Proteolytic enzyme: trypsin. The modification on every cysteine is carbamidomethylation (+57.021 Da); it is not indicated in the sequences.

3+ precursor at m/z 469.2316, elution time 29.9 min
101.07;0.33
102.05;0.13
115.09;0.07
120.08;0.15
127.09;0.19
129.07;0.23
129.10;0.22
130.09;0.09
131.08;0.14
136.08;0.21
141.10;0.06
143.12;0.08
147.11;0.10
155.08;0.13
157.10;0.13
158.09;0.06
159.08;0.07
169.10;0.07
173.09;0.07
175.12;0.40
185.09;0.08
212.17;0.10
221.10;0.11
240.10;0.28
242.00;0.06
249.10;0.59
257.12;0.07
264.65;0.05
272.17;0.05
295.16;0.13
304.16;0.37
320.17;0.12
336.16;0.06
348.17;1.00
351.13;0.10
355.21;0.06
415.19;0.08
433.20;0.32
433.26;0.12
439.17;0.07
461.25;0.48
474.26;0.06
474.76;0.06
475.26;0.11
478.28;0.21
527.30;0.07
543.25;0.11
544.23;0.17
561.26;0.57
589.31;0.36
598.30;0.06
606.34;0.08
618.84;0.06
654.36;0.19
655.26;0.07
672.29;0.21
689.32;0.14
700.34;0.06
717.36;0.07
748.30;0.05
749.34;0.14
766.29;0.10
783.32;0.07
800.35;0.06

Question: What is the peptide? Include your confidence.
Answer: (pyro)-QHVLQQQQEER [0.99]

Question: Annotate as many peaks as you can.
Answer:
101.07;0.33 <imm(Q)>
102.05;0.13 <imm(E)>
115.09;0.07 <?>
120.08;0.15 <?>
127.09;0.19 <?>
129.07;0.23 <?>
129.10;0.22 <?>
130.09;0.09 <?>
131.08;0.14 <?>
136.08;0.21 <?>
141.10;0.06 <?>
143.12;0.08 <?>
147.11;0.10 <?>
155.08;0.13 <?>
157.10;0.13 <?>
158.09;0.06 <y(1)-NH3>
159.08;0.07 <?>
169.10;0.07 <?>
173.09;0.07 <?>
175.12;0.40 <y(1)>
185.09;0.08 <?>
212.17;0.10 <?>
221.10;0.11 <a(2)>
240.10;0.28 <?>
242.00;0.06 <?>
249.10;0.59 <b(2)>
257.12;0.07 <int(QQ)>
264.65;0.05 <?>
272.17;0.05 <?>
295.16;0.13 <b(5)++>
304.16;0.37 <y(2)>
320.17;0.12 <a(3)>
336.16;0.06 <y(5)-H2O++>
348.17;1.00 <b(3)>
351.13;0.10 <?>
355.21;0.06 <?>
415.19;0.08 <y(3)-H2O>
433.20;0.32 <y(3)>
433.26;0.12 <a(4)>
439.17;0.07 <?>
461.25;0.48 <b(4)>
474.26;0.06 <?>
474.76;0.06 <?>
475.26;0.11 <?>
478.28;0.21 <int(HVLQ)>
527.30;0.07 <?>
543.25;0.11 <y(4)-H2O>
544.23;0.17 <y(4)-NH3>
561.26;0.57 <y(4)>
589.31;0.36 <b(5)>
598.30;0.06 <?>
606.34;0.08 <?>
618.84;0.06 <?>
654.36;0.19 <?>
655.26;0.07 <?>
672.29;0.21 <y(5)-NH3>
689.32;0.14 <y(5)>
700.34;0.06 <b(6)-NH3>
717.36;0.07 <b(6)>
748.30;0.05 <?>
749.34;0.14 <?>
766.29;0.10 <?>
783.32;0.07 <?>
800.35;0.06 <y(6)-NH3>

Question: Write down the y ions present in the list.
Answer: y1, y2, y3, y4 and y5.

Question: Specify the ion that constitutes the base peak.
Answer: m/z 348.17 is identified as b(3), representing the first 3 residues (QHV), charge 1+.

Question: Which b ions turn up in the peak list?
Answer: b2, b3, b4, b5 and b6.